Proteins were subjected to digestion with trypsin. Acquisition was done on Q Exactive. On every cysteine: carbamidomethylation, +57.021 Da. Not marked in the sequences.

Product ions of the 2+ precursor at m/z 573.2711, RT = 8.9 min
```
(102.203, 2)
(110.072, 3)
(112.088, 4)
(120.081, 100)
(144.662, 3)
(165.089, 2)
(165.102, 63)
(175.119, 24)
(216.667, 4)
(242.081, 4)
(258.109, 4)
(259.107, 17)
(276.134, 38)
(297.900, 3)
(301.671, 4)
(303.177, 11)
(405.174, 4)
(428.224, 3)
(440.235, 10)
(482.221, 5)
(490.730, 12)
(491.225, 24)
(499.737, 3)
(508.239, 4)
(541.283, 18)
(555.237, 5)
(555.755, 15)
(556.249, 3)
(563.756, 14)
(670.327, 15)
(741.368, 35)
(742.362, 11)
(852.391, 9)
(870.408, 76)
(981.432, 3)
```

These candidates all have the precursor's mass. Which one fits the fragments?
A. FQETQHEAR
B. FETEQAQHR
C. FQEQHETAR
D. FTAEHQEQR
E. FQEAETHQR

E, peptide FQEAETHQR.

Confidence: secure
Matched peaks: 110.072 (immonium H), 112.088 (immonium R-NH3), 120.081 (immonium F), 175.119 (y1), 258.109 (QE internal), 259.107 (b2-NH3), 276.134 (b2), 303.177 (y2), 405.174 (b3), 440.235 (y3), 490.730 (y8-H2O++), 491.225 (y8-NH3++), 499.737 (y8++), 541.283 (y4), 670.327 (y5), 741.368 (y6), 852.391 (y7-H2O), 870.408 (y7), 981.432 (y8-NH3)